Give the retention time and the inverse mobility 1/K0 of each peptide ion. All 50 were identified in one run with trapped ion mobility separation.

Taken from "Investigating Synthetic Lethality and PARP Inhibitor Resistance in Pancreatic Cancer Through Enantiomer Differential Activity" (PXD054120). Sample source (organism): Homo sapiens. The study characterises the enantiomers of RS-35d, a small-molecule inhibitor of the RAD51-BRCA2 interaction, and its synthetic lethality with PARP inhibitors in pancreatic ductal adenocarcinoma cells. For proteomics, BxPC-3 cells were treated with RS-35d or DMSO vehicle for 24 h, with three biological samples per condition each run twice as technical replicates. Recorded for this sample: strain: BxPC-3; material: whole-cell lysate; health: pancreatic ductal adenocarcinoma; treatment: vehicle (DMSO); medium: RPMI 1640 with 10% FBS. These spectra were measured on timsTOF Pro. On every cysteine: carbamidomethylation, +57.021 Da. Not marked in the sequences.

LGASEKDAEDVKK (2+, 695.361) RT 12.1 min; 1/K0 = 0.990
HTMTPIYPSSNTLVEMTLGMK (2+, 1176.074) RT 45.4 min; 1/K0 = 1.233
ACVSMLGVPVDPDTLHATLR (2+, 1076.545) RT 42.7 min; 1/K0 = 1.209
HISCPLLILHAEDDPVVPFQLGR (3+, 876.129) RT 46.6 min; 1/K0 = 0.977
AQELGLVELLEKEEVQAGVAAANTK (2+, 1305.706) RT 50.0 min; 1/K0 = 1.400
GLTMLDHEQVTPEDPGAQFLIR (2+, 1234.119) RT 42.3 min; 1/K0 = 1.253
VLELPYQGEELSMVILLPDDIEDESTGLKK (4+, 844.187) RT 57.8 min; 1/K0 = 1.016
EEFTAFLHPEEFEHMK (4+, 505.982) RT 39.6 min; 1/K0 = 0.779
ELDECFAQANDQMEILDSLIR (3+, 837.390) RT 55.5 min; 1/K0 = 1.004
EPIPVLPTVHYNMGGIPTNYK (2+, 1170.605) RT 41.4 min; 1/K0 = 1.229
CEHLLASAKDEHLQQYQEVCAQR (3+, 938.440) RT 23.3 min; 1/K0 = 0.978
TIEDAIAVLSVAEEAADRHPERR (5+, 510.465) RT 41.4 min; 1/K0 = 0.763
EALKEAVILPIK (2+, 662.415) RT 33.4 min; 1/K0 = 0.945
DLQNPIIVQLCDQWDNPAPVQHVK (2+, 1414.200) RT 47.1 min; 1/K0 = 1.359
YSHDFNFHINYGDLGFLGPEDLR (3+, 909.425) RT 47.4 min; 1/K0 = 0.965
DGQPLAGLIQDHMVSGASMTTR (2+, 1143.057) RT 40.7 min; 1/K0 = 1.209
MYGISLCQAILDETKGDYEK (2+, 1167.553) RT 43.3 min; 1/K0 = 1.275
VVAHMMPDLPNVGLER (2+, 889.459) RT 37.2 min; 1/K0 = 1.102
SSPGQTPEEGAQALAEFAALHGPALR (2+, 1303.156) RT 44.7 min; 1/K0 = 1.382
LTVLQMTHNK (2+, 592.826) RT 21.7 min; 1/K0 = 0.912
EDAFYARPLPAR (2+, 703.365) RT 25.4 min; 1/K0 = 0.976
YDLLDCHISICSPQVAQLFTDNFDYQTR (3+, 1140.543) RT 53.7 min; 1/K0 = 1.059
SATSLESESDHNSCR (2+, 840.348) RT 12.5 min; 1/K0 = 1.018
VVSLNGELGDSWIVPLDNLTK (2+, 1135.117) RT 54.8 min; 1/K0 = 1.222
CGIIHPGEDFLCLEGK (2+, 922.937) RT 38.8 min; 1/K0 = 1.099
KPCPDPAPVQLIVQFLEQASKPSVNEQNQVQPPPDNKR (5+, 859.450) RT 54.5 min; 1/K0 = 1.017
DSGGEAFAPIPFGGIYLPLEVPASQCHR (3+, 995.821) RT 56.9 min; 1/K0 = 0.987
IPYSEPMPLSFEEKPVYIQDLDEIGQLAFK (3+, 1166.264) RT 58.0 min; 1/K0 = 1.128
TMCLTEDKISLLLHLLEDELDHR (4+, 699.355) RT 58.0 min; 1/K0 = 0.876
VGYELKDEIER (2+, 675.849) RT 24.4 min; 1/K0 = 0.961
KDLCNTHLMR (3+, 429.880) RT 14.1 min; 1/K0 = 0.742
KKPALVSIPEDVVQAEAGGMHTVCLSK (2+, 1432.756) RT 38.4 min; 1/K0 = 1.316
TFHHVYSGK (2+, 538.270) RT 10.4 min; 1/K0 = 0.841
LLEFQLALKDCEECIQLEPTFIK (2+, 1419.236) RT 50.8 min; 1/K0 = 1.386
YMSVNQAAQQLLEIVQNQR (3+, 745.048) RT 55.7 min; 1/K0 = 0.948
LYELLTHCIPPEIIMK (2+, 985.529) RT 45.0 min; 1/K0 = 1.176
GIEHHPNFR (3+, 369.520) RT 12.0 min; 1/K0 = 0.692
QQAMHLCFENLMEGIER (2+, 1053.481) RT 44.1 min; 1/K0 = 1.160
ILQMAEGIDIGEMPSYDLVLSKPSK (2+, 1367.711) RT 48.0 min; 1/K0 = 1.358
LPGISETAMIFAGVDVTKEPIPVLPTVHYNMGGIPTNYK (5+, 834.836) RT 54.7 min; 1/K0 = 1.037
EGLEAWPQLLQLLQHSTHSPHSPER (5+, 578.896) RT 46.4 min; 1/K0 = 0.822
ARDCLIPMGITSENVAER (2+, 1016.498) RT 34.2 min; 1/K0 = 1.143
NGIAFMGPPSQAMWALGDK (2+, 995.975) RT 48.4 min; 1/K0 = 1.133
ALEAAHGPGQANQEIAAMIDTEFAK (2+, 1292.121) RT 42.8 min; 1/K0 = 1.290
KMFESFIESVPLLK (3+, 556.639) RT 47.3 min; 1/K0 = 0.809
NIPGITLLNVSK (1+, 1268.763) RT 41.5 min; 1/K0 = 1.083
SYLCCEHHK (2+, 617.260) RT 10.5 min; 1/K0 = 0.893
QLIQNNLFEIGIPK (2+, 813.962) RT 47.0 min; 1/K0 = 1.037
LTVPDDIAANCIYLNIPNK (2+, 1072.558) RT 45.1 min; 1/K0 = 1.179
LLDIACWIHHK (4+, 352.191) RT 36.2 min; 1/K0 = 0.676